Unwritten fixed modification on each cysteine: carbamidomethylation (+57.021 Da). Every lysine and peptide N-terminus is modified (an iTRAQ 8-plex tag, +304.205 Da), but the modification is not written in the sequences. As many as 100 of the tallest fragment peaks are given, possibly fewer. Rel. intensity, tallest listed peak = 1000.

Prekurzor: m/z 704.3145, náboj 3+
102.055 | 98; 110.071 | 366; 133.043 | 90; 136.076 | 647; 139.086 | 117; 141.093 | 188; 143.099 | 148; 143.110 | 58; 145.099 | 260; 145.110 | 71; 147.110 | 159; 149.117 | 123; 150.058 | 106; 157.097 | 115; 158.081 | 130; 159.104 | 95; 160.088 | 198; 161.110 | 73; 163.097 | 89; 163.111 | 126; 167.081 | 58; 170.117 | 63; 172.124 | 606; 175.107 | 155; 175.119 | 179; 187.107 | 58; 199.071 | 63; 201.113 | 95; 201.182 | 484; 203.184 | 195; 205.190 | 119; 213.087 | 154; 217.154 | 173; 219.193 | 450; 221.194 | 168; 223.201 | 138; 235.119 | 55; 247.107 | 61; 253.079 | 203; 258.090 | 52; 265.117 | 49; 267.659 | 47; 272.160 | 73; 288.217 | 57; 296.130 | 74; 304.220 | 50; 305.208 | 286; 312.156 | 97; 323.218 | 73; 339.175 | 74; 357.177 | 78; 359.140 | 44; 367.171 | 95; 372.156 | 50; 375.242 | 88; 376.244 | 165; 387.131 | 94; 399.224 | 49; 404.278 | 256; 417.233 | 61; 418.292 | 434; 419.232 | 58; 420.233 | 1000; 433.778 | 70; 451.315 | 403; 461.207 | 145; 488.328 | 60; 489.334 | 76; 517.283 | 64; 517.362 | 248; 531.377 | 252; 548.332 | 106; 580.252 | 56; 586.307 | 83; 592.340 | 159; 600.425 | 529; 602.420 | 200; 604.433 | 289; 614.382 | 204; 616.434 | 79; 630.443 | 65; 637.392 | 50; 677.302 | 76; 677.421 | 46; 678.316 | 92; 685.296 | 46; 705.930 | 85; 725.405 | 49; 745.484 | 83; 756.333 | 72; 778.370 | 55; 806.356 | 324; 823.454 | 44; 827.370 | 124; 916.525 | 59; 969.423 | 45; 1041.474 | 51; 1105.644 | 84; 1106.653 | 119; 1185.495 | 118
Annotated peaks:
m/z 102.055: immonium E
m/z 110.071: immonium H
m/z 133.043: immonium C(cam)
m/z 136.076: immonium Y
m/z 150.058: y1+
m/z 312.156: PDV internal
m/z 357.177: DVAA internal
m/z 367.171: AASH internal
m/z 387.131: PCE internal
m/z 420.233: b1+
m/z 461.207: y4+
m/z 517.283: b2+
m/z 580.252: y5-H2O+
m/z 685.296: y6+
m/z 756.333: y7+
m/z 778.370: a4+
m/z 806.356: b4+
m/z 827.370: y8+
m/z 969.423: b5+
m/z 1041.474: y10+
m/z 1185.495: b7+
Suggested sequence: DPCEYTDVAASHPDVM
Match confidence: 0.99
Mods: only the fixed ones; Chemical formula: C82[13C]7H135N22[15N]O32S2; Theoretical neutral mass: 2109.9290 Da; Explained intensity: 25%; Bonds covered: 11 of 15; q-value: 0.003; Protein: Putative arylsulfatase B (C7M84_019351, A0A3R7LZ14); Location: 486-501; Protein's organism: Penaeus vannamei; Neutral mass: 2109.922 Da; Termini: one end was not made by the enzyme; Order not shown by the fragments: C3-E4, S11-H12, P13-V15

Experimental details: In terms of species, the sample is from Penaeus vannamei. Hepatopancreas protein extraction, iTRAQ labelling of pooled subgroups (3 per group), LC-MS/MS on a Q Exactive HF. Conditions of this sample: material: hepatopancreas; treatment: white spot syndrome virus infection; time: 12 h post infection. The peptides result from digestion with trypsin. Recorded on Q Exactive HF.